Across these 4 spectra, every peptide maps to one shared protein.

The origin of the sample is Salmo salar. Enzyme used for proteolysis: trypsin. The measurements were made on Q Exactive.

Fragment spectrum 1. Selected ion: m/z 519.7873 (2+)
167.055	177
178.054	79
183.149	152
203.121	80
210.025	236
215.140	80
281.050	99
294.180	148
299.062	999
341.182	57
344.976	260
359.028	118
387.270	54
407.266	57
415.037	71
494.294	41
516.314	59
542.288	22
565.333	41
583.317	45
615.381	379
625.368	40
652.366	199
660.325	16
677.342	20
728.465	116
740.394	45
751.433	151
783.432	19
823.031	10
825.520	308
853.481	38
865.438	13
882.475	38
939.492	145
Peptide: VGMVSASLFK, probability 99%
Annotation: 294.180 y2, 407.266 y3, 494.294 y4, 565.333 y5, 652.366 y6, 751.433 y7, 865.438 y8-NH3, 882.475 y8, 939.492 y9

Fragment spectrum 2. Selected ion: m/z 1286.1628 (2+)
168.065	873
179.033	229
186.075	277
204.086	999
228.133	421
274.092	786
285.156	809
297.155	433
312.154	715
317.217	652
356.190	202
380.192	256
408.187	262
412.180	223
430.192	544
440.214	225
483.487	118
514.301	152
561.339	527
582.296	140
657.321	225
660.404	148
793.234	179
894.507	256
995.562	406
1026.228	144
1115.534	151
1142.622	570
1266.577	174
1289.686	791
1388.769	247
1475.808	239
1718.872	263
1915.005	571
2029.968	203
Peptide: VQGASVDPVDQSVFFTSFVMIGIK, probability 99%
Annotation: 228.133 b2, 285.156 b3, 312.154 VDP internal, 317.217 y3, 356.190 b4, 430.192 VDQS internal, 440.214 PVDQ internal, 561.339 y5, 657.321 b7, 660.404 y6, 894.507 y8, 995.562 y9, 1142.622 y10, 1289.686 y11, 1388.769 y12, 1475.808 y13, 1718.872 y15, 1915.005 y17

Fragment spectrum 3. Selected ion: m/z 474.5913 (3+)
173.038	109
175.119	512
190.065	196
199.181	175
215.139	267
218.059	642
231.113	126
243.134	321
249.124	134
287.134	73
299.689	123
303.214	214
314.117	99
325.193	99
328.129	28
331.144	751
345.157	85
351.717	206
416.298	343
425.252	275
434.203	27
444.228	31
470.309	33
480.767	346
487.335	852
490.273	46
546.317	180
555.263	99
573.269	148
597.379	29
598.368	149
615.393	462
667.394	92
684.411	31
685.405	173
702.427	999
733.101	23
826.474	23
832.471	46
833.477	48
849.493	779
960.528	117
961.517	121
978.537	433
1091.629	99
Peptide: C(+57.02)GLLEFSQALKR, probability 99%
Annotation: 175.119 y1, 190.065 a2, 215.139 LE-CO internal, 218.059 b2, 243.134 LE internal, 287.134 SQA internal, 299.689 y5-NH3²⁺, 303.214 y2, 331.144 b3, 351.717 y6²⁺, 416.298 y3, 425.252 y7²⁺, 434.203 FSQA internal, 444.228 b4, 470.309 y4-NH3, 480.767 y8-H2O²⁺, 487.335 y4, 546.317 y9²⁺, 555.263 b5-H2O, 573.269 b5, 598.368 y5-NH3, 615.393 y5, 684.411 y6-H2O, 685.405 y6-NH3, 702.427 y6, 832.471 y7-NH3, 833.477 y7-NH3 13C, 849.493 y7, 960.528 y8-H2O, 961.517 y8-NH3, 978.537 y8, 1091.629 y9

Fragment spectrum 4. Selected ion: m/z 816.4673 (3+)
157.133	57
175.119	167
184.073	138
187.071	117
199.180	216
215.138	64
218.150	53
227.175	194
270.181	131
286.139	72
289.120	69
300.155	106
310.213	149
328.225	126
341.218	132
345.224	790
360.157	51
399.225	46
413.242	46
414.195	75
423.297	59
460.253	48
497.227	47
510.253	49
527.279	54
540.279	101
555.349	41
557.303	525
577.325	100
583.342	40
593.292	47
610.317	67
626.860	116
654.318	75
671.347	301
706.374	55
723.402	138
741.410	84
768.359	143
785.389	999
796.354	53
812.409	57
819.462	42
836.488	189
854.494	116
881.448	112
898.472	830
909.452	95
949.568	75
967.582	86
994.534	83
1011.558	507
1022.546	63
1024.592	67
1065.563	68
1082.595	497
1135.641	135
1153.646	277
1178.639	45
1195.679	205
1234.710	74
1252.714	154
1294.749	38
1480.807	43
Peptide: LLTINGEILGEVLAILNNPDGLR, probability 99%
Annotation: 175.119 y1, 187.071 GE internal, 199.180 a2, 215.138 LT internal, 227.175 b2, 286.139 GEV internal, 300.155 GEI internal, 310.213 b3-H2O, 328.225 b3, 341.218 ILN internal, 345.224 y3, 399.225 LGEV internal, 413.242 GEIL internal, 414.195 INGE internal, 423.297 b4-H2O, 460.253 y4, 540.279 y5-NH3, 555.349 b5, 557.303 y5, 654.318 y6-NH3, 671.347 y6, 723.402 b7-H2O, 741.410 b7, 768.359 y7-NH3, 785.389 y7, 836.488 b8-H2O, 854.494 b8, 881.448 y8-NH3, 898.472 y8, 949.568 b9-H2O, 967.582 b9, 994.534 y9-NH3, 1011.558 y9, 1065.563 y10-NH3, 1082.595 y10, 1135.641 b11-H2O, 1153.646 b11, 1195.679 y11, 1234.710 b12-H2O, 1252.714 b12, 1294.749 y12, 1480.807 y14

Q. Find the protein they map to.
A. Complement C5 isoform X1 (c5, A0A1S3PRG9).